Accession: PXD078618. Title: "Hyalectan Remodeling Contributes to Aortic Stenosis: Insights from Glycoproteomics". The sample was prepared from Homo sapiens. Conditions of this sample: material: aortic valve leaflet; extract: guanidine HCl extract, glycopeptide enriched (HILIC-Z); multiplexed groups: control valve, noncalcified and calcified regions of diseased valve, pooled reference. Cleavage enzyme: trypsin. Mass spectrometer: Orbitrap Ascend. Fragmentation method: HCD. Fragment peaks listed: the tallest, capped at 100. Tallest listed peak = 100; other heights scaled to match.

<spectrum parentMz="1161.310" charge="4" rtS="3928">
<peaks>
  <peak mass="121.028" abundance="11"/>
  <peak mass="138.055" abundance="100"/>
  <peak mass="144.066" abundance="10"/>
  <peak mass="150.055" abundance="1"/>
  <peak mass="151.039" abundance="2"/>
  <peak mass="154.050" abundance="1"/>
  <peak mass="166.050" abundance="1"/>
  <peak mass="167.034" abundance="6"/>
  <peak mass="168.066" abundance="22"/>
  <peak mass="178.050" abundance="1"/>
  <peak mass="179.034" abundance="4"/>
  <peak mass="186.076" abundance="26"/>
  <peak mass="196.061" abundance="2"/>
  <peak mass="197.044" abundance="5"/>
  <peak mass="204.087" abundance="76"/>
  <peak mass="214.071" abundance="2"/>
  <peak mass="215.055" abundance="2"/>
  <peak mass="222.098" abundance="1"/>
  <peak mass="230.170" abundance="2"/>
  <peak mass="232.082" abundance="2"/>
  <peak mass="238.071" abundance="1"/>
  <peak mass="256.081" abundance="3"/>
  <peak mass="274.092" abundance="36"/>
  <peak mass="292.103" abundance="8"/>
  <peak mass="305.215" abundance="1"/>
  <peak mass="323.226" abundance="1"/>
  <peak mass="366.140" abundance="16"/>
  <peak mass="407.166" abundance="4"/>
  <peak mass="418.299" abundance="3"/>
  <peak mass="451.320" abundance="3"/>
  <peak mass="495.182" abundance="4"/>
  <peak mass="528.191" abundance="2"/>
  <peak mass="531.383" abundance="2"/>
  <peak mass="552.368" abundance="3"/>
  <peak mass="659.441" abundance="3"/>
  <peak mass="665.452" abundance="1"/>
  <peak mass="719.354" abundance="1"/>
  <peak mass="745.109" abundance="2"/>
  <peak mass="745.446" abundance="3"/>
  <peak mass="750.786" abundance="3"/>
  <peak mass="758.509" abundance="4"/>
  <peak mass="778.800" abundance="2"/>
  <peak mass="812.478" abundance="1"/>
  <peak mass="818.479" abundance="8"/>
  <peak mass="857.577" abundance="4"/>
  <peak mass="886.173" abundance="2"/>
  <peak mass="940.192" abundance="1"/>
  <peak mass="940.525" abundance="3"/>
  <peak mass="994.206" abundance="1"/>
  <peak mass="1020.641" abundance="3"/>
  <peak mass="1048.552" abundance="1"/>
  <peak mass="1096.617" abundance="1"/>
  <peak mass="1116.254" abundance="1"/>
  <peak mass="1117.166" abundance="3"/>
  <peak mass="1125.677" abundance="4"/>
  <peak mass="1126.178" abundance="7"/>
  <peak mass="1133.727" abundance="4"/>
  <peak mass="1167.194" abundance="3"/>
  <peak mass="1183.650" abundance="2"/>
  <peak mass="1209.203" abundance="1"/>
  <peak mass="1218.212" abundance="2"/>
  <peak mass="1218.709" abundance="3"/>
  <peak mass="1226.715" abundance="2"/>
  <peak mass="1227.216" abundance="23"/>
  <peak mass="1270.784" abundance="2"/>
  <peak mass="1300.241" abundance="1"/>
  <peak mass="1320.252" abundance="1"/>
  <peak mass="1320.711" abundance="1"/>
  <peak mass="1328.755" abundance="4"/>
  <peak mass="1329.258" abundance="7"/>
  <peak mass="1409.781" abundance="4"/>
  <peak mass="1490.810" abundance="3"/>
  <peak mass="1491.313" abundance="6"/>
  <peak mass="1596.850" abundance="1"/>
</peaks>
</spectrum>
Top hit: [TMTpro]-LLQVVYLHSNN[Glycan:HexNAc5Hex4Fuc1NeuAc2]ITK[TMTpro] (strong)
Formula: C183[13C]14H323N29[15N]4O92; Bonds covered: 11 of 13; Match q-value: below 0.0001; Source protein: Biglycan (BGN, P21810); Protein positions: 301-314; Observed mass: 4641.211 Da
Peak labels: y1 451.320 | y2 552.368 | y3 665.452 | b1 418.299 | b2 531.383 | b3 659.441 | b4 758.509 | b5 857.577 | b6 1020.641 | b7 1133.727 | b8 1270.784 | HexNAc fragment oxonium 138.055 | HexNAc fragment oxonium 144.066 | HexNAc-2H2O oxonium 168.066 | HexNAc-H2O oxonium 186.076 | HexNAc oxonium 204.087 | NeuAc-H2O oxonium 274.092 | NeuAc oxonium 292.103 | HexHexNAc oxonium 366.140 | Hex2HexNAc oxonium 528.191 | Y0^3+ 750.786 | Y1^3+ 818.479 | Y2^3+ 886.173 | Y3^3+ 940.192 | Y4^3+ 994.206 | Y0^2+ 1125.677 | Y1^2+ 1227.216 | Y1+Fuc^2+ 1300.241 | Y2^2+ 1328.755 | Y3^2+ 1409.781 | Y4^2+ 1490.810 | tag ion 305.215 | Y3^3+ iso1 940.525 | Y0^2+ iso1 1126.178 | Y2^2+ iso1 1329.258 | Y4^2+ iso1 1491.313